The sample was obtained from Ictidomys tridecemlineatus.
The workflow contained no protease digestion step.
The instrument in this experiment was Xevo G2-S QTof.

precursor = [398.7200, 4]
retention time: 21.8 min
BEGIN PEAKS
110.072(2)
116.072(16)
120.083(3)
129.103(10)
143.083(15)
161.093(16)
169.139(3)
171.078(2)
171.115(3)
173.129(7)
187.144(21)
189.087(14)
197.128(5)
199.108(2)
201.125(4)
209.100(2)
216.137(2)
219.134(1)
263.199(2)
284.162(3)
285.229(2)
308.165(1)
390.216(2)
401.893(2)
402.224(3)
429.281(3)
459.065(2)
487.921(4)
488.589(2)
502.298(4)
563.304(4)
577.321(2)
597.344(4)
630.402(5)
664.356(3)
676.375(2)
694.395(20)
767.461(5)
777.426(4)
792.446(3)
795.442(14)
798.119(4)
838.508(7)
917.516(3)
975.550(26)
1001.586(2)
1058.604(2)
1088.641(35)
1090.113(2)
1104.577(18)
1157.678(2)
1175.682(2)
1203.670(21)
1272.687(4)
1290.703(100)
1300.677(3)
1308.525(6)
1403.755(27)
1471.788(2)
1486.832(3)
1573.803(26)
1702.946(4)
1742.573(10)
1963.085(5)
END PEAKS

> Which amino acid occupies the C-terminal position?
Aspartate, symbol D.

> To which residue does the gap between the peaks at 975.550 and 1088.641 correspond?
The gap comes to 113.091. The residue that fits is leucine or isoleucine (L/I), residue mass 113.084.

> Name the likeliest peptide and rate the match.
STLSDLHAHKLRVD [almost certain]

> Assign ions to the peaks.
110.07 -> immonium H, 161.09 -> a2, 171.08 -> b2-H2O, 173.13 -> int. LS-CO, 189.09 -> b2, 201.13 -> int. LS, 284.16 -> b3-H2O, 401.89 -> b11+++, 402.22 -> b11+++ isotope, 502.30 -> y4, 630.40 -> y5, 767.46 -> y6, 838.51 -> y7, 975.55 -> y8, 1088.64 -> y9, 1203.67 -> b11, 1272.69 -> y11-H2O, 1290.70 -> y11, 1403.76 -> y12, 1486.83 -> y13-H2O

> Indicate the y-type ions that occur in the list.
y4, y5, y6, y7, y8, y9, y11 and y12.